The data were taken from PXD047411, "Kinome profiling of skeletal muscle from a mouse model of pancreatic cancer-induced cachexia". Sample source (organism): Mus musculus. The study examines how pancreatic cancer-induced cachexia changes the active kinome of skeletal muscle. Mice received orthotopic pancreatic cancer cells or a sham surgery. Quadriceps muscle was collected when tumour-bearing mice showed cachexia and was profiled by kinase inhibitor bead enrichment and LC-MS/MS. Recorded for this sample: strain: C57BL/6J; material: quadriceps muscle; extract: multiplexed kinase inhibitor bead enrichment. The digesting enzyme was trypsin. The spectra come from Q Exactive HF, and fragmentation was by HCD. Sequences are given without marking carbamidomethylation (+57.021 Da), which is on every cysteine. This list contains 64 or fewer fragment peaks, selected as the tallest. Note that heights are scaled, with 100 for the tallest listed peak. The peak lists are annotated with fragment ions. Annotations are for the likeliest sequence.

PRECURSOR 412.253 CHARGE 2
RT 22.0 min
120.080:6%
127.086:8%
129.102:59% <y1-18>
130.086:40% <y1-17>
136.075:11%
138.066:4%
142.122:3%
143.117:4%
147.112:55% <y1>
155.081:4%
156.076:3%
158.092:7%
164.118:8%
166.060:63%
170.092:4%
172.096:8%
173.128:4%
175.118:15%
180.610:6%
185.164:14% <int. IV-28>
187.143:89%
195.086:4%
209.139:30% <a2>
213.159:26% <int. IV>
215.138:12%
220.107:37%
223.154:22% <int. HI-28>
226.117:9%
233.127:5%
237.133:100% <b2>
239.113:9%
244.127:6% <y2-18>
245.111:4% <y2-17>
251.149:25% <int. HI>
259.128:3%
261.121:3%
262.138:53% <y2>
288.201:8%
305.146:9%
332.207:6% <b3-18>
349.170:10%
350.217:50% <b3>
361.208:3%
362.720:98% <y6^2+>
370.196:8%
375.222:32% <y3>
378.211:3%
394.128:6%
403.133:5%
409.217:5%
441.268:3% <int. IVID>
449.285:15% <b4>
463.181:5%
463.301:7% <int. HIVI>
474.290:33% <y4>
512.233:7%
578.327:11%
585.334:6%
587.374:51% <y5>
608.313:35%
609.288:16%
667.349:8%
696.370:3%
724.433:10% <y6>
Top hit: VHIVIDK
ID confidence: near certain
Chemical formula: C38H66N10O10
Theoretical neutral mass: 822.4963 Da
Cleavages seen: 6 of 6
Source protein: Titin (Ttn, A2ASS6)
Taxon: Mus musculus
Observed mass: 822.491 Da